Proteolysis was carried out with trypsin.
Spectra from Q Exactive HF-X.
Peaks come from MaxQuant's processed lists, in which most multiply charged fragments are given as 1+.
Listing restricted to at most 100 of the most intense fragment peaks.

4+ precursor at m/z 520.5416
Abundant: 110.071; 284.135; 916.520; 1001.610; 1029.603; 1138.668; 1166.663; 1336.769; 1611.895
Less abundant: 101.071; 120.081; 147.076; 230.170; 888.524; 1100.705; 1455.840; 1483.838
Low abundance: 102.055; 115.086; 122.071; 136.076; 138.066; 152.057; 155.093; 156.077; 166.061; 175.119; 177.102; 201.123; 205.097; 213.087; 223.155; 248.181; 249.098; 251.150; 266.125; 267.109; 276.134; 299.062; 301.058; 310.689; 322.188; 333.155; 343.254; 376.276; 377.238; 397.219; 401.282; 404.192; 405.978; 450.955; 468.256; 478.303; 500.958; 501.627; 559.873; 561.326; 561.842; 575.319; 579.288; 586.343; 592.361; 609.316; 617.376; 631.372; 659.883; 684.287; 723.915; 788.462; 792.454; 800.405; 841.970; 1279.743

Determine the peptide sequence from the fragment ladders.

Precursor record: m/z 520.5416 | charge 4+ | neutral mass 2078.137 Da.

y series from the C-terminal end, starting value H2O + H+ (19.018):
y1 147.076: +128.058 = Q
y2 284.135: +137.059 = H
y3 397.219: +113.084 = L/I
y4 468.256: +71.037 = A
y ion 800.405: +332.149 = residues not identified by this step
Intact peptide (MH+) less the final y ion: 1278.74 = residues not identified by this step

The b series is read from the N-terminus and starts from a proton (1.007):
b1 377.238: +376.231 = F with the terminal +229.16
b ion 788.462: +411.224 = residues not identified by this step
b ion 916.520: +128.058 = Q
b ion 1029.603: +113.083 = L/I
b ion 1166.663: +137.060 = H
b ion 1279.743: +113.080 = L/I
b ion 1336.769: +57.026 = G
b ion 1483.838: +147.069 = F
b ion 1611.895: +128.057 = Q

From these steps alone: [+229.1629]-F<411.224>QLHLGFQALHQ. I and L are not distinguished.

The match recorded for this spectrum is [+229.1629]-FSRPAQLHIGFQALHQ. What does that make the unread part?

The gap of 411.224 is SRPA, calculated 411.223.
The peptide's calculated mass is 2078.138 Da.

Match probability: 0.99
What each peak is:
ion	m/z
Q immonium	101.071
H immonium	110.071
F immonium	120.081
y1	147.076
int GF-CO	177.102
int GF	205.097
int LH-CO	223.155
tag ion	230.170
int LH	251.150
y2-H2O	266.125
y2-NH3	267.109
int FQ	276.134
y2	284.135
b3²⁺	310.689
int ALH	322.188
int GFQ	333.155
b1	377.238
y3	397.219
int GFQA	404.192
y4	468.256
b8-NH3²⁺	575.319
y5-NH3	579.288
b9-H2O²⁺	631.372
b10-H2O²⁺	659.883
b5	788.462
y7	800.405
b13²⁺	841.970
a6	888.524
b6	916.520
a7	1001.610
b7	1029.603
a8	1138.668
b8	1166.663
b9	1279.743
b10	1336.769
a11	1455.840
b11	1483.838
b12	1611.895